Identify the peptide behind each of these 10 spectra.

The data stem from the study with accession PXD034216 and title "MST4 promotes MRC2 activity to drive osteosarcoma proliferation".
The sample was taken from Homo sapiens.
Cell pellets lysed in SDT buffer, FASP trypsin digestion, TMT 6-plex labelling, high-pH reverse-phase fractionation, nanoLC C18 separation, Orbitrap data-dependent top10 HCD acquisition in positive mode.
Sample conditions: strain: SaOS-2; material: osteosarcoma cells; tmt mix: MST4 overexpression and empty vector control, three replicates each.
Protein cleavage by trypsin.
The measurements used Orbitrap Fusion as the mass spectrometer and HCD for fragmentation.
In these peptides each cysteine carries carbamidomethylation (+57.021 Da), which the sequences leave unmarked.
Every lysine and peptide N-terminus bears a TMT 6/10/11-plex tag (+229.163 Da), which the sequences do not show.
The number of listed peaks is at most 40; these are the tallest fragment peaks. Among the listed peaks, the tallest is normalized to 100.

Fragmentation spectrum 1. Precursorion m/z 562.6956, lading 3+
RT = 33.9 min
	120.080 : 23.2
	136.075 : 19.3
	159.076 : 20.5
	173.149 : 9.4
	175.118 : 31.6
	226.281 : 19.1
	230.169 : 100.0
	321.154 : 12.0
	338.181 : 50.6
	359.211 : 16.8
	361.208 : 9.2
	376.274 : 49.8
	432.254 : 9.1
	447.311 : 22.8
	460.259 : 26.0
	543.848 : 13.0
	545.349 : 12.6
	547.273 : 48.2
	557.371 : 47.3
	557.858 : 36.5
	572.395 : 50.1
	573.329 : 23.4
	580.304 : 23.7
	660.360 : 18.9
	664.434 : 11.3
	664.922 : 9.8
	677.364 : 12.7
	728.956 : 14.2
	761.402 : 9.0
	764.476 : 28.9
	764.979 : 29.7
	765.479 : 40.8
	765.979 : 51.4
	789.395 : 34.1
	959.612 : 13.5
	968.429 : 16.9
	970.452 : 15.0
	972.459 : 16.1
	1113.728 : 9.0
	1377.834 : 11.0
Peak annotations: 376.274 (y1 +K); 572.395 (y3 +PV); 1113.728 (y6 +PSK); 557.371 (y6^2+); 664.434 (y8^2+ +TL); 359.211 (b1 +E); 460.259 (b2 +T); 545.349 (a3); 230.169 (tag ion)
Best match: ETLPSKPVK - confident, 99%

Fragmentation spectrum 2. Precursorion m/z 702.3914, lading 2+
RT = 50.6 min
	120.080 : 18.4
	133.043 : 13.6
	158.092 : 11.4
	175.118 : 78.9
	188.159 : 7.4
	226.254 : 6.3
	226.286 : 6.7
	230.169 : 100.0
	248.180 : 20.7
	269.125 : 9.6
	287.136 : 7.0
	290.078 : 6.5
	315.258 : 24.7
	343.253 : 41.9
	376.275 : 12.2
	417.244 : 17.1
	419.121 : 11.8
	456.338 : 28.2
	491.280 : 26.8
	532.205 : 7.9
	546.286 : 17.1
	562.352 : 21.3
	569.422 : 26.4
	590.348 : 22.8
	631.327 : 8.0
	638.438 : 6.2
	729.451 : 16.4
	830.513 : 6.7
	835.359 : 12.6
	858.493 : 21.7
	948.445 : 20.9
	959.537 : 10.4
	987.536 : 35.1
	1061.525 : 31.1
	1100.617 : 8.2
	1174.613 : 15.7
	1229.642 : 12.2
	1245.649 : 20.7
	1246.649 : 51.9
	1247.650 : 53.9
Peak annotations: 175.118 (y1 +R); 417.244 (y3 +LE); 546.286 (y4 +E); 835.359 (y6 +CE); 948.445 (y7 +L); 1061.525 (y8 +L); 343.253 (b1 +L); 456.338 (b2 +L); 569.422 (b3 +L); 729.451 (b4 +C); 858.493 (b5 +E); 987.536 (b6 +E); 1100.617 (b7 +L); 158.092 (y1-NH3); 287.136 (y2-NH3); 315.258 (a1); 959.537 (a6); 290.078 (internal CE); 419.121 (internal CEE); 532.205 (internal LCEE); 133.043 (Imm-C(cam)); 230.169 (tag ion)
Best match: LLLCEELER - confident, 99%

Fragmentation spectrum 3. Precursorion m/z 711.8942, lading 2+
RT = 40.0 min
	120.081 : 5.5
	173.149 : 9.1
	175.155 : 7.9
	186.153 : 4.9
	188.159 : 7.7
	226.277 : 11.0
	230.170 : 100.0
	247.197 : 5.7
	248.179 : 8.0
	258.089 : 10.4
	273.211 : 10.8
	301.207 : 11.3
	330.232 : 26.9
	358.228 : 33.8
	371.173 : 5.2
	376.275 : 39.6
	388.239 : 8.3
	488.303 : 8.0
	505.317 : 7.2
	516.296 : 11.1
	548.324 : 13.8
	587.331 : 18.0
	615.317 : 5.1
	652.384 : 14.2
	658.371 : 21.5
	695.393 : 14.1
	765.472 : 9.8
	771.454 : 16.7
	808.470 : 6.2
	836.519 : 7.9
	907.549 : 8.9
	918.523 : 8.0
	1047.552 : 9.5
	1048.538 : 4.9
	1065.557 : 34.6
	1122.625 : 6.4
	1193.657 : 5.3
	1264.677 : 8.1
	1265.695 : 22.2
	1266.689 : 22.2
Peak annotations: 376.275 (y1 +K); 548.324 (y3 +GD); 695.393 (y4 +F); 808.470 (y5 +I); 1065.557 (y7 +PC); 358.228 (b1 +Q); 615.317 (b3 +PC); 1047.552 (y7-H2O); 1048.538 (y7-NH3); 330.232 (a1); 371.173 (internal PCI); 120.081 (Imm-F); 230.170 (tag ion)
Best match: QPCIFGDK - confident, 99%

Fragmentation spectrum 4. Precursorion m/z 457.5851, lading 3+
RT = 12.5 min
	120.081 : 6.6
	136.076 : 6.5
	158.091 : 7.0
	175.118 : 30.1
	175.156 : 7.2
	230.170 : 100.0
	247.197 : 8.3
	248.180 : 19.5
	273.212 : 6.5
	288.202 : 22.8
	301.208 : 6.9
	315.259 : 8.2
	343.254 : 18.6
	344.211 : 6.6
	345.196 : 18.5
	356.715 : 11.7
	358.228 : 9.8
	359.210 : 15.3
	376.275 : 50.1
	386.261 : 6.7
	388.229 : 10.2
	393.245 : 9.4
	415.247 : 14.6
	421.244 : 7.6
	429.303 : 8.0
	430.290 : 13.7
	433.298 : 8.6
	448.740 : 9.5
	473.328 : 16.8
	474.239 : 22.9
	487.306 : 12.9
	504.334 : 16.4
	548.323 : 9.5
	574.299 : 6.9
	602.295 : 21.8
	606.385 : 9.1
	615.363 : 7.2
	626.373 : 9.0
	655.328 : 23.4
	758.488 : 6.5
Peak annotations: 376.275 (y1 +K); 504.334 (y2 +Q); 359.210 (b1 +E); 474.239 (b2 +D); 602.295 (b3 +Q); 487.306 (y2-NH3); 615.363 (y3-NH3); 574.299 (a3); 230.170 (tag ion)
Best match: EDQHQQK - confident, 98%

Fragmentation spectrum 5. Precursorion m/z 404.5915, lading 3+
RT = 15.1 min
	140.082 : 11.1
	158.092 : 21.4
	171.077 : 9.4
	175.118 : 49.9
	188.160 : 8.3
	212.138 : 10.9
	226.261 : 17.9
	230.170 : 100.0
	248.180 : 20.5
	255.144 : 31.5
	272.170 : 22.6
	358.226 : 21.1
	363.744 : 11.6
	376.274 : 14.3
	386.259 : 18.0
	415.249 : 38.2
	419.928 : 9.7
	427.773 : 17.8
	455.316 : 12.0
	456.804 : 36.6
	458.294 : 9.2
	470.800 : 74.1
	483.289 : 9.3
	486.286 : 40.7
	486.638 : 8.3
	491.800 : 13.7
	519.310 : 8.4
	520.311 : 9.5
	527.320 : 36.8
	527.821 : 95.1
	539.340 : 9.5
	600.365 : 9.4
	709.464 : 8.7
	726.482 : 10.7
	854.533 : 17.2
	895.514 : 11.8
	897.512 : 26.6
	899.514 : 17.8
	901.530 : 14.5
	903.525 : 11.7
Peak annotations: 175.118 (y1 +R); 272.170 (y2 +P); 726.482 (y4 +PK); 363.744 (y4^2+); 854.533 (y6 +GA); 427.773 (y6^2+); 358.226 (b1 +Q); 415.249 (b2 +G); 486.286 (b3 +A); 470.800 (b5^2+ +PK); 158.092 (y1-NH3); 255.144 (y2-NH3); 458.294 (a3); 455.316 (internal PK); 230.170 (tag ion)
Best match: QGAPKPR - confident, 99%

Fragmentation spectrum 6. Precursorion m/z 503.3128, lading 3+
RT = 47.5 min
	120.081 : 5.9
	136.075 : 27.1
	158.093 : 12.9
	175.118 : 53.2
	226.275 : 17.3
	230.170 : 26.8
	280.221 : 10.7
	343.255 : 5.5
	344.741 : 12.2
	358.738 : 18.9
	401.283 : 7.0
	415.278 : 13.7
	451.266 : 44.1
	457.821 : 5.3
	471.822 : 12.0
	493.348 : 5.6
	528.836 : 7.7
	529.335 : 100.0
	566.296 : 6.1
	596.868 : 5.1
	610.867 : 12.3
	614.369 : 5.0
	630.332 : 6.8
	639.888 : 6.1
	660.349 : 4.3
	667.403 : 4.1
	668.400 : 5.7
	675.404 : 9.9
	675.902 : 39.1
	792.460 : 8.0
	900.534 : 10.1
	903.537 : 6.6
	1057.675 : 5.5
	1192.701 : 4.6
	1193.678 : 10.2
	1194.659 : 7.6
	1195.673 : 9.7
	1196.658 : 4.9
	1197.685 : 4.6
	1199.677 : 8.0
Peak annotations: 175.118 (y1 +R); 451.266 (y3 +YL); 566.296 (y4 +D); 792.460 (y6 +LI); 358.738 (b2^2+ +KE); 415.278 (b3^2+ +L); 471.822 (b4^2+ +I); 529.335 (b5^2+ +D); 610.867 (b6^2+ +Y); 667.403 (b7^2+ +L); 158.093 (y1-NH3); 136.075 (Imm-Y); 230.170 (tag ion)
Best match: KELIDYLR - confident, 99%

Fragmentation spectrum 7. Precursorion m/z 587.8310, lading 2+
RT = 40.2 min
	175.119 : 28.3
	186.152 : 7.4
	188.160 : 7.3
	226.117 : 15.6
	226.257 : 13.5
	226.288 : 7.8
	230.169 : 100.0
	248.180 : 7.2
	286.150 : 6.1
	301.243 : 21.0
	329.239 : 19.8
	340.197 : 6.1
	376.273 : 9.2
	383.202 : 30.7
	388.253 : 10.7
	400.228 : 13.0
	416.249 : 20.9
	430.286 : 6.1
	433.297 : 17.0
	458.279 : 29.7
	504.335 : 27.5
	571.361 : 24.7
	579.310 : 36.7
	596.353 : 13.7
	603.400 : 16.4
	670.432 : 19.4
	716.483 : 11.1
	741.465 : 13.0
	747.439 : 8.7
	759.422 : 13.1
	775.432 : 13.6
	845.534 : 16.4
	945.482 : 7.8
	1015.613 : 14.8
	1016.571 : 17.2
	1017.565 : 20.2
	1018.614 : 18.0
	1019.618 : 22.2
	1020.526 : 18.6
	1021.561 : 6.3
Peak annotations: 175.119 (y1 +R); 400.228 (y3 +PQ); 596.353 (y5 +PV); 759.422 (y6 +Y); 416.249 (b1 +W); 579.310 (b2 +Y); 775.432 (b4 +PV); 286.150 (y2-NH3); 383.202 (y3-NH3); 388.253 (a1); 747.439 (a4); 230.169 (tag ion)
Best match: WYPVPQR - fairly confident, 90%

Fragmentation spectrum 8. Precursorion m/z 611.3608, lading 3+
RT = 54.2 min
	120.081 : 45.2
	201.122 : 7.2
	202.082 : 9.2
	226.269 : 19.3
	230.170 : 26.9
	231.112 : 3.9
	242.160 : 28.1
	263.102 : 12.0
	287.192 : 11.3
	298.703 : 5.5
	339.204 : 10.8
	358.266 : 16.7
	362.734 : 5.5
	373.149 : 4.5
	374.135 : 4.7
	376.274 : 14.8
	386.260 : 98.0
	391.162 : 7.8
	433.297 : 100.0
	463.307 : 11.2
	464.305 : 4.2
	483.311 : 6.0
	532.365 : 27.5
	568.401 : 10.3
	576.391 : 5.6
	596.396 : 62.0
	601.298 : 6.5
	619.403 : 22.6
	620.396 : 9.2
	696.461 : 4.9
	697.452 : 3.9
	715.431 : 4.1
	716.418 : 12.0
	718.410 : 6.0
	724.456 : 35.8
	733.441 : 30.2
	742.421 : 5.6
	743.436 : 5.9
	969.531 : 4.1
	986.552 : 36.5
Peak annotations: 376.274 (y1 +K); 433.297 (y2 +G); 532.365 (y3 +V); 619.403 (y4 +S); 733.441 (y5 +N); 287.192 (b1 +G); 386.260 (b2 +V); 483.311 (b3 +P); 596.396 (b4 +L); 724.456 (b5 +Q); 986.552 (b7 +FD); 715.431 (y5-H2O); 716.418 (y5-NH3); 969.531 (b7-NH3); 358.266 (a2); 568.401 (a4); 696.461 (a5); 202.082 (internal NS); 263.102 (internal FD); 339.204 (internal PLQ); 391.162 (internal QFD); 601.298 (internal PLQFD); 120.081 (Imm-F); 230.170 (tag ion)
Best match: GVPLQFDINSVGK - confident, 99%

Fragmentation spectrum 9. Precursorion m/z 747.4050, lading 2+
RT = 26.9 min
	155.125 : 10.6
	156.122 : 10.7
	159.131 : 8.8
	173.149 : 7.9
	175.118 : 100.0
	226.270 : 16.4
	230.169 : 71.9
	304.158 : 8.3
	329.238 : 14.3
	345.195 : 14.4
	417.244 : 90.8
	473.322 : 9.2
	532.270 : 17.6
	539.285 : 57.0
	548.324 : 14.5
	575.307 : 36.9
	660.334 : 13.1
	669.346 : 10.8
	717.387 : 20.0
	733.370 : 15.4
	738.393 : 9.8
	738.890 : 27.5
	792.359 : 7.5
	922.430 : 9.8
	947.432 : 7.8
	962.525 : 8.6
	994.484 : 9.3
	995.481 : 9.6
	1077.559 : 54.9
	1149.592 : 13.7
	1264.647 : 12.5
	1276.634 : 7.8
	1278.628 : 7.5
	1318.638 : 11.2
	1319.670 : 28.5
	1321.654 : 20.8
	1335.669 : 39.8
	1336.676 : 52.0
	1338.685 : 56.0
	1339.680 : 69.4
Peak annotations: 175.118 (y1 +R); 304.158 (y2 +E); 417.244 (y3 +I); 532.270 (y4 +D); 792.359 (y6 +ME); 1149.592 (y7 +K); 575.307 (y7^2+); 345.195 (b1 +D); 962.525 (b4 +KME); 1077.559 (b5 +D); 539.285 (b5^2+); 1319.670 (b7 +IE); 660.334 (b7^2+); 738.393 (parent-H2O^2+); 738.890 (parent-NH3^2+); 733.370 (internal KMED); 230.169 (tag ion)
Best match: DKMEDIER - confident, 99%

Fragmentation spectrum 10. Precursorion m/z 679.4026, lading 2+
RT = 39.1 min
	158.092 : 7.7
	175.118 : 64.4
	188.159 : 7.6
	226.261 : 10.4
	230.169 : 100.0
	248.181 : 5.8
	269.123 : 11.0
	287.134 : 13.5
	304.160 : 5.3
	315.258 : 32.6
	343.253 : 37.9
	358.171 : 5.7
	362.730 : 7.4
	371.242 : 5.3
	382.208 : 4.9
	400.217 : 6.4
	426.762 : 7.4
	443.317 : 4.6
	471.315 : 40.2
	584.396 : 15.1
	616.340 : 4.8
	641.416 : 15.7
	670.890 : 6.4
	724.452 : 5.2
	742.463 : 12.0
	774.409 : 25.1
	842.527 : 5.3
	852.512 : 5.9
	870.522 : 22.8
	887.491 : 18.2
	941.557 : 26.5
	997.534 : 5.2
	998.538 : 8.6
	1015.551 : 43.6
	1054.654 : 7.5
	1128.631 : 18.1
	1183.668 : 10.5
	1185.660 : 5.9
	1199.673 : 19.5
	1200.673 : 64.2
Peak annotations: 175.118 (y1 +R); 304.160 (y2 +E); 616.340 (y5 +QAI); 774.409 (y7 +GT); 887.491 (y8 +I); 1015.551 (y9 +Q); 343.253 (b1 +I); 471.315 (b2 +Q); 584.396 (b3 +I); 641.416 (b4 +G); 742.463 (b5 +T); 870.522 (b6 +Q); 941.557 (b7 +A); 158.092 (y1-NH3); 287.134 (y2-NH3); 400.217 (y3-NH3); 997.534 (y9-H2O); 724.452 (b5-H2O); 852.512 (b6-H2O); 315.258 (a1); 443.317 (a2); 842.527 (a6); 670.890 (parent-NH3^2+); 358.171 (internal GTQA); 230.169 (tag ion)
Best match: IQIGTQAIER - confident, 99%